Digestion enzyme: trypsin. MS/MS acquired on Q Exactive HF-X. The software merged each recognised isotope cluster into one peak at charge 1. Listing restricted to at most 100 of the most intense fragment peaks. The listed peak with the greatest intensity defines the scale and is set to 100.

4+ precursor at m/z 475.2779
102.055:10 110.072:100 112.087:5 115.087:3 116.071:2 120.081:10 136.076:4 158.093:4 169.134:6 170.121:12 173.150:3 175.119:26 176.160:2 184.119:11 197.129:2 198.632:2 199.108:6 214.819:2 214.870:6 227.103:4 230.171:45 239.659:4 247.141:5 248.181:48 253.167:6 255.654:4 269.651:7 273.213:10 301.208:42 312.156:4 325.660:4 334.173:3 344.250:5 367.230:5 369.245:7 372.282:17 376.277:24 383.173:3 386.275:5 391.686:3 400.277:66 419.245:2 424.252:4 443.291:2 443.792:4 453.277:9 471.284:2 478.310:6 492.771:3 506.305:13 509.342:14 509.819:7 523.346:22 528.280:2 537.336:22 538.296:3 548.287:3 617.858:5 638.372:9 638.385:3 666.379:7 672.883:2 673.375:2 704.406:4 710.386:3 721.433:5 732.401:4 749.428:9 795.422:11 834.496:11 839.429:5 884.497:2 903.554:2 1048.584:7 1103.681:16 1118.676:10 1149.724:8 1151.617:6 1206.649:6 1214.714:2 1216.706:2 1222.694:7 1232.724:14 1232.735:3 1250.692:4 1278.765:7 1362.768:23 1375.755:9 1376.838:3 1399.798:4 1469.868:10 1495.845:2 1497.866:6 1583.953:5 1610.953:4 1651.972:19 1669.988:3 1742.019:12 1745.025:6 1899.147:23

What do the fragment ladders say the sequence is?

For precursor m/z 475.2779 and charge 4+: neutral mass 1897.082 Da.

y-ion ladder, read starting at the C-terminus, from H2O plus a proton (19.018):
y1 376.277: +357.259 = K(+229.16)
y2 523.346: +147.069 = F
y3 638.372: +115.026 = D
y5 834.496: +196.124 = tentatively P + V, order unknown
y7 1103.681: +269.185 = tentatively L/I + R, order unknown
y8 1232.724: +129.043 = E
From the last y ion to the whole peptide (MH+): 665.37 = unidentified residues

b ions, from the N-terminus, starting at a proton (1.007):
b1 301.208: +300.201 = A with the terminal +229.16
b2 400.277: +99.069 = V
b3 537.336: +137.059 = H
b4 666.379: +129.043 = E
b5 795.422: +129.043 = E
b ion 1375.755: +580.333 = unidentified residues
Between the last b ion and the whole peptide (MH+ - H2O): 504.32 = tentatively F + K(+229.16), order unknown

From these steps alone: (tmt)-AVHEE[269.185][196.124]DFK(tmt).

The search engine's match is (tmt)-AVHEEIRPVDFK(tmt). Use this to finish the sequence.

IR accounts for the 269.185 gap (calc. 269.185).
PV accounts for the 196.124 gap (calc. 196.121).
The whole peptide comes to 1897.083 Da, against 1897.082 measured.

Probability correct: 0.99
Fragment assignments: 376.277 = y_1; 523.346 = y_2; 638.372 = y_3; 834.496 = y_5; 1103.681 = y_7; 1232.724 = y_8; 301.208 = b_1; 400.277 = b_2; 537.336 = b_3; 666.379 = b_4; 795.422 = b_5; 1375.755 = b_10; 1214.714 = y_8-H2O; 273.213 = a_1; 372.282 = a_2; 509.342 = a_3; 638.385 = a_4; 169.134 = internal PV-CO; 197.129 = internal PV; 312.156 = internal PVD; 528.280 = internal EEIR; 102.055 = Imm-E; 110.072 = Imm-H; 112.087 = Imm-R-NH3; 120.081 = Imm-F; 230.171 = whole tag